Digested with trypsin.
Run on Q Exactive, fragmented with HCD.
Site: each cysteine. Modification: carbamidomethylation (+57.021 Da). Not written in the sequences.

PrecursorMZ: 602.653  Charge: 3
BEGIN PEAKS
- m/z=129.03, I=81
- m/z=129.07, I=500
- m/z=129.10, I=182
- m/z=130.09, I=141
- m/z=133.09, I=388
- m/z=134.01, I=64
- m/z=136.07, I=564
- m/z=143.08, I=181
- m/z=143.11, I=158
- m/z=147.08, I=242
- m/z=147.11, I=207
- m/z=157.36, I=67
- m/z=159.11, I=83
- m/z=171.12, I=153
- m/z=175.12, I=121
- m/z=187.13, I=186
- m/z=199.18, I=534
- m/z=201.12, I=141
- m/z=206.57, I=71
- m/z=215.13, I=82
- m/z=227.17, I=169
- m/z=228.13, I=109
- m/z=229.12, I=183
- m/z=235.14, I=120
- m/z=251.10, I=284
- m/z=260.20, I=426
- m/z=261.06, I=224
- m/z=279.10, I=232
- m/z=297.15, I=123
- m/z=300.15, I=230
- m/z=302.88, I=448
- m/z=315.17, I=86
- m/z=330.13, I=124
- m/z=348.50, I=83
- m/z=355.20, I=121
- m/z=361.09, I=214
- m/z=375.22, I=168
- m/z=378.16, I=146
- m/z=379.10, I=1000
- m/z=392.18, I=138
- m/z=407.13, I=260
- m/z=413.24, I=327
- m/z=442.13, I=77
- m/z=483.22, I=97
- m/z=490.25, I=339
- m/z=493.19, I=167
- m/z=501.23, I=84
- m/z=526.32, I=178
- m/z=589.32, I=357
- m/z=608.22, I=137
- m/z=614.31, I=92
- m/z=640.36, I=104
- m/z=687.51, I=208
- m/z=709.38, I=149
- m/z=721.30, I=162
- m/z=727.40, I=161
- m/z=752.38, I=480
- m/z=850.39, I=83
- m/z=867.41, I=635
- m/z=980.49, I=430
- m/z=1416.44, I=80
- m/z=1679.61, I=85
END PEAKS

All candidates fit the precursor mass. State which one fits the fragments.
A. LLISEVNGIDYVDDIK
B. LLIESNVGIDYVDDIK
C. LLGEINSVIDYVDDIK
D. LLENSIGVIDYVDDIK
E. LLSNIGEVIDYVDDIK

C fits best.

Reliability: confident
Ion assignments: y1-18 (129.10), y1-17 (130.09), immonium Y (136.07), y1 (147.11), a2 (199.18), int ID-28 (201.12), b2 (227.17), int IN (228.13), int ID (229.12), int DY-28 (251.10), y2 (260.20), int DY (279.10), int INS-18 (297.15), int LGE (300.15), int INS (315.17), int VDD (330.13), y3 (375.22), int DYV (378.16), int IDY (392.18), b4 (413.24), y4 (490.25), int DYVD (493.19), b5 (526.32), y5 (589.32), b6 (640.36), b7-18 (709.38), b7 (727.40), y6 (752.38), y7 (867.41), y8 (980.49)